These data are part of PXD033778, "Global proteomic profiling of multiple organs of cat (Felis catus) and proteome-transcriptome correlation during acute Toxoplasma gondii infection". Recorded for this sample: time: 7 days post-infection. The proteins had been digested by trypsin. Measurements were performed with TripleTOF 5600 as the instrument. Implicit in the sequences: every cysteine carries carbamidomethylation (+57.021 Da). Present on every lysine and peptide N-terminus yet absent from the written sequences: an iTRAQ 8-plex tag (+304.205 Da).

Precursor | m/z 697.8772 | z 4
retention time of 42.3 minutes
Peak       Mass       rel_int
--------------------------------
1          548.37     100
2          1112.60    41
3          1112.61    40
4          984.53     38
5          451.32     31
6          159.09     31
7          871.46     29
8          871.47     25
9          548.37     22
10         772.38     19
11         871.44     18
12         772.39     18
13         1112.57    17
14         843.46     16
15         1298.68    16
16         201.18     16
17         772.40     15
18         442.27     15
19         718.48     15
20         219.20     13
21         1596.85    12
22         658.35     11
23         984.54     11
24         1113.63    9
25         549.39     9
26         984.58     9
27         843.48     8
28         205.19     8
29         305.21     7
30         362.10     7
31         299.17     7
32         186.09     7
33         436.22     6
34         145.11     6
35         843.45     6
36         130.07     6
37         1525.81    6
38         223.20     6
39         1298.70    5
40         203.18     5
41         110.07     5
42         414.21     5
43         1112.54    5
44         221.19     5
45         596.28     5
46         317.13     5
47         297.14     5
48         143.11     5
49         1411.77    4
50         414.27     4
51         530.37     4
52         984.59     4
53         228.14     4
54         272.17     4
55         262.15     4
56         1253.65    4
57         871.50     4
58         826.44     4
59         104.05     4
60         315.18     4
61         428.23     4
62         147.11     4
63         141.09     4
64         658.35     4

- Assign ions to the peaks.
  451.32 y1; 548.37 y2; 718.48 y4; 442.27 b1; 658.35 b3; 772.39 b4; 871.46 b5; 984.54 b6; 1112.60 b7; 1298.68 b8; 1411.77 b9; 1525.81 b10; 1596.85 b11; 1112.54 b17-NH3(2+); 414.27 a1; 843.46 a5; 186.09 int. NA; 299.17 int. LNA; 317.13 int. NAM; 362.10 int. MDD; 428.23 int. IQW; 104.05 M immonium; 110.07 H immonium; 159.09 W immonium

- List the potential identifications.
  HTDNVIQWLNAMDDIGLPK
Estimated probability: 99%

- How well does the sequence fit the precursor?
  The calculated value is m/z 697.8783, and the resulting error is -1.5 ppm.

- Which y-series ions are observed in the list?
  y1, y2 and y4.

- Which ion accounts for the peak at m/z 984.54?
  You are looking at b6 at m/z 984.54, which corresponds to the first 6 residues (HTDNVI), charge 1+.